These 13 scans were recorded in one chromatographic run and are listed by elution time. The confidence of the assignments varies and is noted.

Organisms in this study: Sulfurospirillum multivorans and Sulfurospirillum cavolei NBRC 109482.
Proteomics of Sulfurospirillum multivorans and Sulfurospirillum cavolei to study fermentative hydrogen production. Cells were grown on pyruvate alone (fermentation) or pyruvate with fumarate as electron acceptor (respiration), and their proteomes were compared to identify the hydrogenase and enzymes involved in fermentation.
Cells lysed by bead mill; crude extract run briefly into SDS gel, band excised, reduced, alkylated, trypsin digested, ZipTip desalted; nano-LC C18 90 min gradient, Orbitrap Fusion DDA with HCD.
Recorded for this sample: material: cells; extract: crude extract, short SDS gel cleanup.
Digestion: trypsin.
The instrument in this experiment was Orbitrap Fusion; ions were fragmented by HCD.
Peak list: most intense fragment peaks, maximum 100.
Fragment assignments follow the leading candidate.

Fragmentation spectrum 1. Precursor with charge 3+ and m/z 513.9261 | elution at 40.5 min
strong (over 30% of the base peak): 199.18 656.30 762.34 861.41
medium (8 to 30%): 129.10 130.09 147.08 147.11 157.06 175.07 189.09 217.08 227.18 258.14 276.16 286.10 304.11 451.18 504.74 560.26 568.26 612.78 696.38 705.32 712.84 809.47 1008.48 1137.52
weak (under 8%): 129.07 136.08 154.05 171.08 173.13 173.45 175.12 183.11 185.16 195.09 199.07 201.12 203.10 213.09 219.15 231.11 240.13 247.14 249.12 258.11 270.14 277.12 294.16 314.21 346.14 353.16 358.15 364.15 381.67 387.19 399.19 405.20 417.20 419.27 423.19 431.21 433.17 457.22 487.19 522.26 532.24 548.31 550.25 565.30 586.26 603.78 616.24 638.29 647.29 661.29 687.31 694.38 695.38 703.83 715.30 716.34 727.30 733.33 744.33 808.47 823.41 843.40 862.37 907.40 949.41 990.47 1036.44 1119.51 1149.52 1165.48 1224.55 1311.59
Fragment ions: 147.11: y1 +K, 276.16: y2 +E, 405.20: y3 +E, 203.10: y3²⁺, 568.26: y4 +Y, 705.32: y5 +H, 353.16: y5²⁺, 762.34: y6 +G, 381.67: y6²⁺, 861.41: y7 +V, 431.21: y7²⁺, 1008.48: y8 +F, 504.74: y8²⁺, 1137.52: y9 +E, 1224.55: y10 +S, 612.78: y10²⁺, 1311.59: y11 +S, 656.30: y11²⁺, 712.84: y12²⁺ +L, 227.18: b2 +IL, 314.21: b3 +S, 129.10: y1-H2O, 130.09: y1-NH3, 258.14: y2-H2O, 387.19: y3-H2O, 550.25: y4-H2O, 687.31: y5-H2O, 744.33: y6-H2O, 843.40: y7-H2O, 990.47: y8-H2O, 1119.51: y9-H2O, 560.26: y9-H2O²⁺, 603.78: y10-H2O²⁺, 647.29: y11-H2O²⁺, 703.83: y12-H2O²⁺, 199.18: a2, 147.08: int. SS-CO, 157.06: int. SS-H2O, 173.13: int. LS-CO, 175.07: int. SS, 183.11: int. LS-H2O, 189.09: int. SE-CO, 195.09: int. GH, 199.07: int. SE-H2O, 201.12: int. LS, 217.08: int. SE, 219.15: int. FV-CO, 247.14: int. FV, 249.12: int. EF-CO, 277.12: int. EF, 286.10: int. SSE-H2O, 294.16: int. VGH, 304.11: int. SSE, 346.14: int. SEF-H2O, 358.15: int. GHY, 364.15: int. SEF, 417.20: int. LSSE, 451.18: int. SSEF, 457.22: int. VGHY, 487.19: int. GHYE, 136.08: imm(Y)
Match: ILSSEFVGHYEEK via the M+2 peak, almost certain
Mods: none; Calculated mass: 1536.7460 Da; Stretches of unproven order: none

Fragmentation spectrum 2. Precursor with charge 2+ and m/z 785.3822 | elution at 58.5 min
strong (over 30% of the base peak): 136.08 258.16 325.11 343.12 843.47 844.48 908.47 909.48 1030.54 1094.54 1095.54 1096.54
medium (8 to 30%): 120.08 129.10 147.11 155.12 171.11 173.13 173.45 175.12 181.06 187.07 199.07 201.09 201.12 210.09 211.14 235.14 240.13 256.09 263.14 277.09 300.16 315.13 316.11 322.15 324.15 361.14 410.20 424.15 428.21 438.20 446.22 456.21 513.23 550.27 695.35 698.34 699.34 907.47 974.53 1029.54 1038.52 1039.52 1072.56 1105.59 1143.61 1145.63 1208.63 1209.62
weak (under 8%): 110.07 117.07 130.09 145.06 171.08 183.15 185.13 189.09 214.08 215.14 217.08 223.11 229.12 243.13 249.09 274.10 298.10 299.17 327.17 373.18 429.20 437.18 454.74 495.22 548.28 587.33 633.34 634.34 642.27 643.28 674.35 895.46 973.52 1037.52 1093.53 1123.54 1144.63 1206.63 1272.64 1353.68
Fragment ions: 175.12: y1 +R, 322.15: y2 +M(ox), 437.18: y3 +D, 550.27: y4 +L, 907.47: y7 +PLF, 1093.53: y9 +GE, 1206.63: y10 +I, 217.08: b2 +ES, 274.10: b3 +G, 361.14: b4 +S, 258.16: y2-CH4SO, 373.18: y3-CH4SO, 633.34: y5-CH4SO, 843.47: y7-CH4SO, 1029.54: y9-CH4SO, 199.07: b2-H2O, 256.09: b3-H2O, 343.12: b4-H2O, 456.21: b5-H2O, 513.23: b6-H2O, 642.27: b7-H2O, 189.09: a2, 120.08: imm(F), 634.34: y5-CH4SO 13C, 643.28: b7-H2O 13C, 844.48: y7-CH4SO 13C, 908.47: y7 13C, 909.48: y7 13C2, 1030.54: y9-CH4SO 13C, 1094.54: y9 13C, 1095.54: y9 13C2, 1096.54: y9 13C3
Match: ESGSIGEPLFLDM(ox)R via the M+3 peak, almost certain
Mods: oxidation on M13; Calculated mass: 1565.7396 Da; Stretches of unproven order: E1-S2, G6-E7, P8-F10

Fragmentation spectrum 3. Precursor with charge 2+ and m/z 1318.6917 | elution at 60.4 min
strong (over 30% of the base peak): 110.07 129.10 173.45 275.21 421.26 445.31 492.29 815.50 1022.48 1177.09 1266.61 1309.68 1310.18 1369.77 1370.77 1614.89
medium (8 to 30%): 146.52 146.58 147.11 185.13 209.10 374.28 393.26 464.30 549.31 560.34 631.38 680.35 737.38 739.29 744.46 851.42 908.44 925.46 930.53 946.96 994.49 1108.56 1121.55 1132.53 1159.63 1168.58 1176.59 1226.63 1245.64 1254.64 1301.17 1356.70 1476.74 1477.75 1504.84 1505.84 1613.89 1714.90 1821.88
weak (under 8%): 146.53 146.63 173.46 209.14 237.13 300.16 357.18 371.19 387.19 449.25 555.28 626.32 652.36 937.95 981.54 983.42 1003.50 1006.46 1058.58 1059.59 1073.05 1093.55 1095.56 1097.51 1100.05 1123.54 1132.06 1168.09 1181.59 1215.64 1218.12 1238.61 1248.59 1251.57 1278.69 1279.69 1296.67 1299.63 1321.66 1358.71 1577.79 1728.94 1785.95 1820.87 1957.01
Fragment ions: 147.11: y1 +K, 275.21: y2 +K, 374.28: y3 +V, 445.31: y4 +A, 560.34: y5 +D, 631.38: y6 +A, 744.46: y7 +L, 815.50: y8 +A, 930.53: y9 +D, 1058.58: y10 +Q, 1159.63: y11 +T, 1369.77: y13 +PL, 1613.89: y15 +PF, 1176.59: y23²⁺, 185.13: b2 +AI, 421.26: b4 +VH, 492.29: b5 +A, 549.31: b6 +G, 680.35: b7 +M, 737.38: b8 +G, 851.42: b9 +N, 908.44: b10 +G, 1022.48: b11 +N, 1266.61: b13 +PF, 1476.74: b15 +PL, 1577.79: b16 +T, 1820.87: b18 +QD, 129.10: y1-H2O, 1168.09: y23-NH3²⁺, 1248.59: b13-H2O, 937.95: b19-NH3²⁺, 994.49: b20-NH3²⁺, 393.26: a4, 464.30: a5, 652.36: a7, 1238.61: a13, 1309.68: parent-NH3²⁺, 209.10: int. HA, 209.14: int. VH-CO, 237.13: int. VH, 300.16: int. DAL, 357.18: int. ADAV, 371.19: int. DALA, 555.28: int. PLTQD, 626.32: int. PLTQDA, 110.07: imm(H), 1059.59: y10 13C, 1168.58: y23-NH3²⁺ 13C, 1177.09: y23²⁺ 13C, 1310.18: parent-NH3²⁺ 13C, 1370.77: y13 13C, 1477.75: b15 13C, 1614.89: y15 13C, 1821.88: b18 13C
Match: AIVHAGMGNGNPFPLTQDALADAVKK via the M+1 peak, almost certain
Mods: none; Calculated mass: 2634.3588 Da; Stretches of unproven order: A1-I2, P12-F13, P14-L15

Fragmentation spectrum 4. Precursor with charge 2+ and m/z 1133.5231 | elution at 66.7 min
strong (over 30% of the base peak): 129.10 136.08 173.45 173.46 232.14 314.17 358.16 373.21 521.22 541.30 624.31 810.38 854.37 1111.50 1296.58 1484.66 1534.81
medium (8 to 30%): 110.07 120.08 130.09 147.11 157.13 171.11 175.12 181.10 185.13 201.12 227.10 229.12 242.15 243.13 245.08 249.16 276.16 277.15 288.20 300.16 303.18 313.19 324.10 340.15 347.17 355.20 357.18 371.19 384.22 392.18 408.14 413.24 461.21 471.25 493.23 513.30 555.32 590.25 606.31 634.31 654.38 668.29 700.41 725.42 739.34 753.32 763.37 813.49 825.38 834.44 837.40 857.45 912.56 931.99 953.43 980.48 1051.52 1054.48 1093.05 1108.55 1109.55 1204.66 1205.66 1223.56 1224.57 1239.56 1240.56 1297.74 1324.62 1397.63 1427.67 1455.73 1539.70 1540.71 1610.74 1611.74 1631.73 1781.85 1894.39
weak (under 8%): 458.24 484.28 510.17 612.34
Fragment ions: 175.12: y1 +R, 232.14: y2 +G, 347.17: y3 +D, 461.21: y4 +N, 590.25: y5 +E, 753.32: y6 +Y, 854.37: y7 +T, 953.43: y8 +V, 1054.48: y9 +T, 1111.50: y10 +G, 1239.56: y11 +Q, 1296.58: y12 +G, 1397.63: y13 +T, 1484.66: y14 +S, 1631.73: y15 +F, 277.15: b2 +YI, 392.18: b3 +D, 521.22: b4 +E, 634.31: b5 +I, 763.37: b6-H2O, 249.16: a2, 493.23: a4, 606.31: a5, 340.15: int. IDE-H2O, 358.16: int. IDE, 471.25: int. IDEI, 120.08: imm(F), 136.08: imm(Y), 1240.56: y11 13C
Match: YIDEIFSTGQGTVTYENDGR via the M+1 peak, almost certain
Mods: none; Calculated mass: 2264.0233 Da; Stretches of unproven order: Y1-I2

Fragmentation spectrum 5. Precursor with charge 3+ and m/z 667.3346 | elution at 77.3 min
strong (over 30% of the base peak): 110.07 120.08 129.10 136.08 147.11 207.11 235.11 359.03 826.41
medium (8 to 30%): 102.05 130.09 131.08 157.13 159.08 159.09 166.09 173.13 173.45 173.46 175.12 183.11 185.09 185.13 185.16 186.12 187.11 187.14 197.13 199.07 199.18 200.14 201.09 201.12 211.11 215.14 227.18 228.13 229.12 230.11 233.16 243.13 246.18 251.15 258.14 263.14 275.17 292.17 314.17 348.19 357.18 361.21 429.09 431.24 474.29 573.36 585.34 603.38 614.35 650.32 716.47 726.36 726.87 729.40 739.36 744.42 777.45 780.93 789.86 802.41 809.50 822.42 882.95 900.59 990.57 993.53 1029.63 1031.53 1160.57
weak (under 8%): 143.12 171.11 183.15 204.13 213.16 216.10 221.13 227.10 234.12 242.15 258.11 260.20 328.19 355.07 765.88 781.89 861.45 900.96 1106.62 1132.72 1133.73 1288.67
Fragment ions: 147.11: y1 +K, 246.18: y2 +V, 361.21: y3 +D, 474.29: y4 +L, 573.36: y5 +V, 1031.53: y9, 1160.57: y10 +E, 1288.67: y11 +K, 726.36: y12²⁺ +Y, 826.41: y14²⁺ +AE, 882.95: y15²⁺ +I, 235.11: b2 +SF, 348.19: b3 +I, 129.10: y1-H2O, 130.09: y1-NH3, 781.89: y13-H2O²⁺, 207.11: a2, 314.17: int. IAE, 328.19: int. VLD, 102.05: imm(E), 120.08: imm(F), 136.08: imm(Y), 726.87: y12²⁺ 13C
Match: SFIAEYKEEDDVVLDVK via the M+1 peak, almost certain
Mods: none; Calculated mass: 1997.9834 Da; Stretches of unproven order: S1-F2, A4-E5, E9-V12

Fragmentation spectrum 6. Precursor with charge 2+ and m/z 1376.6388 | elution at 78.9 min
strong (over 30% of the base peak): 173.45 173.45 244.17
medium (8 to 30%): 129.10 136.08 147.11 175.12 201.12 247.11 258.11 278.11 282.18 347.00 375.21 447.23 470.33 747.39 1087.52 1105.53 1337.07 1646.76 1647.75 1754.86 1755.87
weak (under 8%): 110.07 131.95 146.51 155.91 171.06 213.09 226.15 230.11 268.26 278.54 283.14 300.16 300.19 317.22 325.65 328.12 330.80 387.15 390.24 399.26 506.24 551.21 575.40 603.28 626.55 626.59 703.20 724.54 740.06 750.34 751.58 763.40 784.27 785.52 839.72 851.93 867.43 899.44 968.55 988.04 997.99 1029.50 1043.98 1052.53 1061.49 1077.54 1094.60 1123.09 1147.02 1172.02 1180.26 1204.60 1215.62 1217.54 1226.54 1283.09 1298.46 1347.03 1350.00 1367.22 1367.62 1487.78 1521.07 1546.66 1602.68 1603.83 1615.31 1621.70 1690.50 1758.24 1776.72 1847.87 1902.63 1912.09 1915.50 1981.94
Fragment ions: 147.11: y1 +K, 244.17: y2 +P, 375.21: y3 +M, 1646.76: y13, 1226.54: y19²⁺, 1283.09: y20²⁺ +I, 300.19: b3 +VSI, 867.43: b7, 1105.53: b9 +TH, 129.10: y1-H2O, 226.15: y2-H2O, 1217.54: y19-H2O²⁺, 282.18: b3-H2O, 1087.52: b9-H2O, 1077.54: a9, 1367.62: parent-NH3²⁺, 110.07: imm(H), 136.08: imm(Y), 1647.75: y13 13C
Match: VSIQYEFTHPFEQHLM(ox)NMQMPK via the M+1 peak, about even; VSIQYEFTHPFEQHLMNM(ox)QMPK via the M+1 peak, less likely; VSIQYEFTHPFEQH(ox)LMNMQMPK via the M+1 peak, less likely

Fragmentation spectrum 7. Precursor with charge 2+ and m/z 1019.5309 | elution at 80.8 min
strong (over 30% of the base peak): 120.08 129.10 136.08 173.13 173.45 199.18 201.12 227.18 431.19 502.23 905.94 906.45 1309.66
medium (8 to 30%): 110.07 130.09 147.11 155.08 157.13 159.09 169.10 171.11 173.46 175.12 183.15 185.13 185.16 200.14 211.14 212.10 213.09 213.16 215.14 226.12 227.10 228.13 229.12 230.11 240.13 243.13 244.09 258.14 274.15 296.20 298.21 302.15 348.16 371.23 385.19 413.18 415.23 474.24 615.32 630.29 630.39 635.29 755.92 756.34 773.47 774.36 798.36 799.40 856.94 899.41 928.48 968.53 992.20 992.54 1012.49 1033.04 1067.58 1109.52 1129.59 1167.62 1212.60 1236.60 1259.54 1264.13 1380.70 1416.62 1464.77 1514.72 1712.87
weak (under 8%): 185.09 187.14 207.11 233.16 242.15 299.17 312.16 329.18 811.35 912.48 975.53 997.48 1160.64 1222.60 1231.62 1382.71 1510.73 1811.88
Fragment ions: 175.12: y1 +R, 635.29: y5, 798.36: y6 +Y, 899.41: y7 +T, 1012.49: y8 +L, 1212.60: y10 +SI, 1309.66: y11 +P, 1380.70: y12 +A, 905.94: y16²⁺, 227.18: b2 +LI, 912.48: b9, 199.18: a2, 302.15: int. PGF, 348.16: int. FEA, 415.23: int. IPGF, 431.19: int. PGFE, 502.23: int. PGFEA, 120.08: imm(F), 136.08: imm(Y), 906.45: y16²⁺ 13C
Match: LIPGFEAPSILTYSMQNR via the M+1 peak, almost certain
Mods: none; Calculated mass: 2036.0401 Da; Stretches of unproven order: P3-E6, S14-N17

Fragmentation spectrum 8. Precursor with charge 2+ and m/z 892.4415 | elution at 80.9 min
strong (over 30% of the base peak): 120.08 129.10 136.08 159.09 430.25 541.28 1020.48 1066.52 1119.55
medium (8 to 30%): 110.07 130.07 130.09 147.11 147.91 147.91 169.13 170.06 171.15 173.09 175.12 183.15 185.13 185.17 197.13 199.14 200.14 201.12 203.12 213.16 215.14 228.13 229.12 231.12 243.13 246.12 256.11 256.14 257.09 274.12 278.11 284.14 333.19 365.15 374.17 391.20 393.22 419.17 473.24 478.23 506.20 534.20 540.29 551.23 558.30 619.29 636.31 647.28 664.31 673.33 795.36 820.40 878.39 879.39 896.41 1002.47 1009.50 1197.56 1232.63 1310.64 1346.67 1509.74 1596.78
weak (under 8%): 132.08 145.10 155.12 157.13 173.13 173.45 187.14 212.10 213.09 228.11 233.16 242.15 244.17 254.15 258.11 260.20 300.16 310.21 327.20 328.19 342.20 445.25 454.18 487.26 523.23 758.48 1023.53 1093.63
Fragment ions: 175.12: y1 +R, 393.22: y3 +FA, 795.36: y7, 896.41: y8 +T, 1009.50: y9 +L, 1066.52: y10 +G, 1197.56: y11 +M, 1310.64: y12 +L, 231.12: b2 +VM, 473.24: b4 +LE, 619.29: y5-H2O, 203.12: a2, 445.25: a4, 120.08: imm(F)
Match: VMLELMGLTSAEDFAR via the M+1 peak, almost certain
Mods: none; Calculated mass: 1781.8692 Da; Stretches of unproven order: V1-M2, L3-E4, S10-D13, F14-A15

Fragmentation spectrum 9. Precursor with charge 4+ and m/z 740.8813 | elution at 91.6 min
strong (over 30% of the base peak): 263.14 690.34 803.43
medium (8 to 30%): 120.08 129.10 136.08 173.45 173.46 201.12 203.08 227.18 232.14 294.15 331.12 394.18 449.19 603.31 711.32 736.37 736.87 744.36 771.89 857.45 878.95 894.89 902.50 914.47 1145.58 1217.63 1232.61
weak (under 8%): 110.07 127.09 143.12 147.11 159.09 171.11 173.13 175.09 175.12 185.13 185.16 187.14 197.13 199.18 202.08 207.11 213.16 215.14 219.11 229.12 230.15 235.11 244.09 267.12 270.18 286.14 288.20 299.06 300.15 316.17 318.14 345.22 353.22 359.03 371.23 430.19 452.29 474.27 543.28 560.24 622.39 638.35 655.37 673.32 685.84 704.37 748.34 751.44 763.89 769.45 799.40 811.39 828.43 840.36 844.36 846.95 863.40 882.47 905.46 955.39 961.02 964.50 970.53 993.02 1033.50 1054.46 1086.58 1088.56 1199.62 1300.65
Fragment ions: 147.11: y1 +K, 294.15: y2 +M(ox), 685.84: y11²⁺, 736.37: y12²⁺ +T, 771.89: y13²⁺ +A, 828.43: y14²⁺ +L, 878.95: y15²⁺ +T, 914.47: y16²⁺ +A, 235.11: b2 +FS, 863.40: b8, 1033.50: b10 +LG, 129.10: y1-H2O, 230.15: y2-CH4SO, 704.37: y12-CH4SO²⁺, 846.95: y15-CH4SO²⁺, 882.47: y16-CH4SO²⁺, 905.46: y16-H2O²⁺, 207.11: a2, 120.08: imm(F), 136.08: imm(Y), 736.87: y12²⁺ 13C
Match: FSPTMEGLLGVATLATGRPVYLEFDM(ox)K via the M+1 peak, highly likely
Mods: oxidation on M26; Calculated mass: 2958.4871 Da; Stretches of unproven order: F1-S2, P3-L8, L9-G10, G17-D25

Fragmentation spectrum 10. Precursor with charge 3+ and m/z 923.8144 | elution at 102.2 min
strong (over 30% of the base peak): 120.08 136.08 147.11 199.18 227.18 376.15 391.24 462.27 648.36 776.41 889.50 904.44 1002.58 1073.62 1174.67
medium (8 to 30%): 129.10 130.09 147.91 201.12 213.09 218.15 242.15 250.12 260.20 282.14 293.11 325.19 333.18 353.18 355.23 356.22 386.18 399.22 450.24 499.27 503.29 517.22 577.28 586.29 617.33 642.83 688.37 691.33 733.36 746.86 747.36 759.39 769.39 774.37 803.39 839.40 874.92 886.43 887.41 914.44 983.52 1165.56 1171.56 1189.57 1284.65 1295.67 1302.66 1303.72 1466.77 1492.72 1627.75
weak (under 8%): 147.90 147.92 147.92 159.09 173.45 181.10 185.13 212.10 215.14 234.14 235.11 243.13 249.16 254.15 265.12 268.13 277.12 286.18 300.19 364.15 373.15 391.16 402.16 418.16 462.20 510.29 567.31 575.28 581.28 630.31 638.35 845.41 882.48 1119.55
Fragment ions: 147.11: y1 +K, 260.20: y2 +L, 391.24: y3 +M, 462.27: y4 +A, 648.36: y5 +W, 776.41: y6 +Q, 889.50: y7 +I, 1002.58: y8 +I, 1073.62: y9 +A, 1174.67: y10 +T, 1303.72: y11 +E, 1466.77: y12 +Y, 983.52: y17²⁺, 227.18: b2 +LI, 356.22: b3 +E, 503.29: b4 +F, 617.33: b5 +N, 688.37: b6 +A, 803.39: b7 +D, 904.44: b8 +T, 1189.57: b11 +PTS, 1302.66: b12 +L, 129.10: y1-H2O, 130.09: y1-NH3, 759.39: y6-NH3, 886.43: b8-H2O, 887.41: b8-NH3, 1171.56: b11-H2O, 1284.65: b12-H2O, 199.18: a2, 185.13: int. AI, 201.12: int. SL, 215.14: int. IE-CO, 242.15: int. IQ, 243.13: int. IE, 265.12: int. YE-CO, 277.12: int. EF, 286.18: int. TAI, 293.11: int. YE, 355.23: int. IIQ, 373.15: int. EFN-H2O, 386.18: int. QWA, 391.16: int. EFN, 399.22: int. PTSL, 402.16: int. NADT, 462.20: int. EFNA, 499.27: int. IQWA, 517.22: int. QWAM, 691.33: int. PTSLYE, 120.08: imm(F), 136.08: imm(Y), 159.09: imm(W)
Match: LIEFNADTPTSLYETAIIQWAMLK via the M+1 peak, almost certain
Mods: none; Calculated mass: 2767.4143 Da; Stretches of unproven order: P9-S11

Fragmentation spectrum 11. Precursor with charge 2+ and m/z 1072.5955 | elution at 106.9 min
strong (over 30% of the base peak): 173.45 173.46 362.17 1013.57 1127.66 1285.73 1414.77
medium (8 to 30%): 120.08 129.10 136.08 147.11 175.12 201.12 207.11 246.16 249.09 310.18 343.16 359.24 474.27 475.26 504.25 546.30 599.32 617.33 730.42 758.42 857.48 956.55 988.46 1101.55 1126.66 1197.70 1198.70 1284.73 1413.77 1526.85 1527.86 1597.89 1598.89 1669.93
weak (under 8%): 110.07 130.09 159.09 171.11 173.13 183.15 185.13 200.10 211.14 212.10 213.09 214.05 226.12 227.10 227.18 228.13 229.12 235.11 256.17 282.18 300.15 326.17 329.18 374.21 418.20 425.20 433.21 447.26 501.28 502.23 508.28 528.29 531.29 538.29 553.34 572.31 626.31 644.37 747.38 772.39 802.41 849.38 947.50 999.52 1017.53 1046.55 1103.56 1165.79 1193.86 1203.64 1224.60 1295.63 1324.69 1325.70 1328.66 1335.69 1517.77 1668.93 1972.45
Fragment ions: 175.12: y1 +R, 246.16: y2 +A, 359.24: y3 +I, 474.27: y4 +D, 644.37: y6 +AV, 758.42: y7 +N, 857.48: y8 +V, 956.55: y9 +V, 1013.57: y10 +G, 1126.66: y11 +L, 1197.70: y12 +A, 1284.73: y13 +S, 1413.77: y14 +E, 1526.85: y15 +I, 1597.89: y16 +A, 1668.93: y17 +A, 249.09: b2 +TM(ox), 362.17: b3 +L, 475.26: b4 +L, 546.30: b5 +A, 617.33: b6 +A, 730.42: b7 +I, 1017.53: b10 +ESA, 1669.93: b17, 528.29: b5-H2O, 553.34: b6-CH4SO, 599.32: b6-H2O, 999.52: b10-H2O, 447.26: a4, 256.17: int. LAA, 300.15: int. DIA, 329.18: int. SALG, 374.21: int. M(ox)LL, 1127.66: y11 13C, 1198.70: y12 13C, 1285.73: y13 13C, 1414.77: y14 13C, 1527.86: y15 13C, 1598.89: y16 13C
Match: TM(ox)LLAAIESALGVVNAVDIAR via the M+1 peak, almost certain
Mods: oxidation on M2; Calculated mass: 2142.1718 Da; Stretches of unproven order: T1-M2, A16-V17

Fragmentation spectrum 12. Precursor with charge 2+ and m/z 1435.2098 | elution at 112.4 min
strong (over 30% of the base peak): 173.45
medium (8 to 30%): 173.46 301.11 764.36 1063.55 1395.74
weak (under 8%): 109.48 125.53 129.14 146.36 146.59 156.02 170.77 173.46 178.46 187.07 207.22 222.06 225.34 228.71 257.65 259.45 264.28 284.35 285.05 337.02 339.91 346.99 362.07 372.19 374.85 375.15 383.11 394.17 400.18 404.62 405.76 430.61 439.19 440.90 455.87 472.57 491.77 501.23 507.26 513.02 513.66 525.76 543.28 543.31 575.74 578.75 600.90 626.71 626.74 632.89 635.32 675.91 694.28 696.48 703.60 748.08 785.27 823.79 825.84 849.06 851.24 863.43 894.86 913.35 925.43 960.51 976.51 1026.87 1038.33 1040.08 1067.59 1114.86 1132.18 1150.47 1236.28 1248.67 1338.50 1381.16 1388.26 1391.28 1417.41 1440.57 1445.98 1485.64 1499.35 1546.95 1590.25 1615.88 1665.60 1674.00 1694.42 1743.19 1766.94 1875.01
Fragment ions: 394.17: y3 +C(cam)SK, 507.26: y4 +L, 635.32: y5 +Q, 764.36: y6 +E, 863.43: y7 +V, 976.51: y8 +L, 1063.55: y9 +S, 187.07: b2 +DA, 301.11: b3 +N, 400.18: b4 +V, 501.23: b5 +T, 372.19: a4
Match: DANVTTSQGPSTAMLFALSLVEQLC(cam)SK via the M+1 peak, highly likely
Mods: carbamidomethylation on C25; Calculated mass: 2867.4045 Da; Stretches of unproven order: D1-A2, T6-L18, C25-K27

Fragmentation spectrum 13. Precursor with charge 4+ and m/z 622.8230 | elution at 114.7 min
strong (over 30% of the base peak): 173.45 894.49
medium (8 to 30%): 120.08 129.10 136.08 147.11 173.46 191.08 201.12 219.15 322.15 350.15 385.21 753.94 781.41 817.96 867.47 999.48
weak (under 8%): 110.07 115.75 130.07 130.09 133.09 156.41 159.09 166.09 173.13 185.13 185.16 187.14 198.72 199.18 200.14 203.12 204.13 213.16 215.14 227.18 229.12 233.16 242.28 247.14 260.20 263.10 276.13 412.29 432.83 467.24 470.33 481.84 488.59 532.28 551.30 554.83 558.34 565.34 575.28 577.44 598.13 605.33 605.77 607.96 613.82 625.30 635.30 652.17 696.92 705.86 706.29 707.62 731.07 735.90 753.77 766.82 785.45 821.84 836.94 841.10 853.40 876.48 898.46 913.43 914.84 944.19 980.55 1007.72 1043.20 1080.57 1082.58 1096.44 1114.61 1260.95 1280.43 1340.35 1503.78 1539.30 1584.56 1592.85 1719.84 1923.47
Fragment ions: 147.11: y1 +K, 867.47: y8, 980.55: y9 +L, 554.83: y10²⁺ +K, 753.94: y14²⁺, 817.96: y16²⁺ +GA, 706.29: b6, 1096.44: b10, 129.10: y1-H2O, 130.09: y1-NH3, 200.14: y2-H2O, 201.12: y2-NH3, 110.07: imm(H), 120.08: imm(F), 159.09: imm(W)
Match: VM(ox)GTWDFGADLGLKLPSNTLHAK via the M+1 peak, about even; VMGTW(ox)DFGADLGLKLPSNTLHAK via the M+1 peak, less likely